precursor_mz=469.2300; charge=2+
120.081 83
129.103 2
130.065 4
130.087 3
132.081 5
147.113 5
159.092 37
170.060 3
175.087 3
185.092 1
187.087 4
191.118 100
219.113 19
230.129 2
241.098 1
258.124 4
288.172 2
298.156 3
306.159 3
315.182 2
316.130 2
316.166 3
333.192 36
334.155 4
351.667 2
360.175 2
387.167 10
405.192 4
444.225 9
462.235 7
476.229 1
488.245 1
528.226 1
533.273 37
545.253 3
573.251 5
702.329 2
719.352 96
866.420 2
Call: AFWAEWK
Match confidence: 0.99
Elemental formula: C48H60N10O10; Calculated mass: 936.4494 Da; Share of listed intensity explained: 92%; Organism: Homo sapiens; Neutral mass: 936.445 Da; Stretches of unproven order: none
Fragment ions:
imm F 120.081
y1-18 129.103
y1-17 130.087
y1 147.113
imm W 159.092
a2 191.118
b2 219.113
int WA-28 230.129
int WA 258.124
int FW-28 306.159
y2-18 315.182
int EW 316.130
y2-17 316.166
y2 333.192
int FW 334.155
y5-17^2 351.667
int WAE 387.167
b3 405.192
y3-18 444.225
y3 462.235
b4 476.229
y4 533.273
y5-17 702.329
y5 719.352
y6 866.420

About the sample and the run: Sample: Homo sapiens. For these spectra the fragmentation method was HCD.